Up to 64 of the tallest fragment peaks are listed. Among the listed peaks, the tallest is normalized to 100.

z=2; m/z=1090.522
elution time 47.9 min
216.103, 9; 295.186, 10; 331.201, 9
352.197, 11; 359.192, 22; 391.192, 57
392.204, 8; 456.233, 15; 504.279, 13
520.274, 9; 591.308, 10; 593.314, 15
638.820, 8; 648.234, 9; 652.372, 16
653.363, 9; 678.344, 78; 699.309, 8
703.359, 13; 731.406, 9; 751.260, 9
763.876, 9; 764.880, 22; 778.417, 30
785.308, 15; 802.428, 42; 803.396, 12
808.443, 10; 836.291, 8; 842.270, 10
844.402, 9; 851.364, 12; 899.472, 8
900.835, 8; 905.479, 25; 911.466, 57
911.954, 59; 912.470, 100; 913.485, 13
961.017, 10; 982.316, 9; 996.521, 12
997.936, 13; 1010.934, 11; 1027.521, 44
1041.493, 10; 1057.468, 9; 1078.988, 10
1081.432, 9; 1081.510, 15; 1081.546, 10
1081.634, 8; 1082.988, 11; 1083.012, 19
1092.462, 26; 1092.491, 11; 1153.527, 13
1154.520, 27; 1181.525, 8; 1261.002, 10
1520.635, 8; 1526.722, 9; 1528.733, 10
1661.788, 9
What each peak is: {"352.20": "b3", "391.19": "y3", "504.28": "y4", "591.31": "y5", "678.34": "y6", "802.43": "b8", "899.47": "b9", "905.48": "y8", "1027.52": "b10", "1081.51": "precursor-18^2+", "1153.53": "y10"}
Top candidate: TLHPAPNAPQPC[Trioxidation]QVSSLSER - low
Precursor neutral mass: 2179.029 Da

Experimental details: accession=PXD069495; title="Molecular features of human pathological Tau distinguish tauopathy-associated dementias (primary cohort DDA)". Species of origin: Homo sapiens. Sample details: material: cerebral cortex; clinical group: chronic traumatic encephalopathy; extract: sarkosyl-insoluble fraction. Enzymatic digestion was performed using trypsin. The measurements were made on timsTOF Pro.